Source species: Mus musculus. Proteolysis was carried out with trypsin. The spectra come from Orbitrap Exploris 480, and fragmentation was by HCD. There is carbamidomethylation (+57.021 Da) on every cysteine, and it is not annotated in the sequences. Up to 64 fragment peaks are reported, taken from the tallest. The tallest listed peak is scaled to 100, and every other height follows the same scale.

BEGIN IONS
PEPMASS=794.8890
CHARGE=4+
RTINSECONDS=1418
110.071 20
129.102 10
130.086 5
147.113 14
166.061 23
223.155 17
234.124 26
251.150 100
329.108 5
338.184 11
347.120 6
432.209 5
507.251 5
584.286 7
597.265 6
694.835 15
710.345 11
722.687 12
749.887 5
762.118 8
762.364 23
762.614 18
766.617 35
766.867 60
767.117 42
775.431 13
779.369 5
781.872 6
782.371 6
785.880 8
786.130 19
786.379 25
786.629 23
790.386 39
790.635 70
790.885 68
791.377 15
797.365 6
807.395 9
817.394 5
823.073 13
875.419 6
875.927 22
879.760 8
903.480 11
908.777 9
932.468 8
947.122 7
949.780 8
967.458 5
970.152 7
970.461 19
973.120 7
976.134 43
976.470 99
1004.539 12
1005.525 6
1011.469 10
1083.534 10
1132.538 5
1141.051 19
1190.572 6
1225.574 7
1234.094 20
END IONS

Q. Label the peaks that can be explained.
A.
* 147.11 = y_1 +K
* 775.43 = y_8
* 903.48 = y_9 +Q
* 1004.54 = y_10 +T
* 749.89 = y_14(2+)
* 807.40 = y_15(2+) +D
* 875.93 = y_16(2+) +H
* 584.29 = y_16(3+)
* 932.47 = y_17(2+) +L
* 1083.53 = y_20(2+) +SQS
* 722.69 = y_20(3+)
* 1141.05 = y_21(2+) +D
* 1190.57 = y_22(2+) +V
* 1234.09 = y_23(2+) +S
* 823.07 = y_23(3+)
* 879.76 = y_25(3+) +GI
* 908.78 = y_26(3+) +S
* 947.12 = y_27(3+) +D
* 976.13 = y_28(3+) +S
* 766.62 = y_29(4+) +H
* 251.15 = b_2 +LH
* 338.18 = b_3 +S
* 597.27 = b_6 +DSG
* 710.35 = b_7 +I
* 797.37 = b_8 +S
* 1011.47 = b_10 +VD
* 782.37 = b_15(2+)
* 973.12 = b_28(3+)
* 129.10 = y_1-H2O
* 130.09 = y_1-NH3
* 967.46 = y_18-NH3(2+)
* 1132.54 = y_21-NH3(2+)
* 1225.57 = y_23-NH3(2+)
* 779.37 = b_8-H2O
* 223.16 = a_2
* 790.39 = prec-H2O(4+)
* 790.64 = prec-NH3(4+)
* 347.12 = int SDSG
* 110.07 = imm(H)
* 766.87 = y_29(4+)+i
* 767.12 = y_29(4+)+2i
* 790.89 = prec-NH3(4+)+i
* 976.47 = y_28(3+)+i

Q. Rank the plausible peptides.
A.
* LHSDSGISVDSQSLHDQQTHTQTASGQALK (prob. 0.99)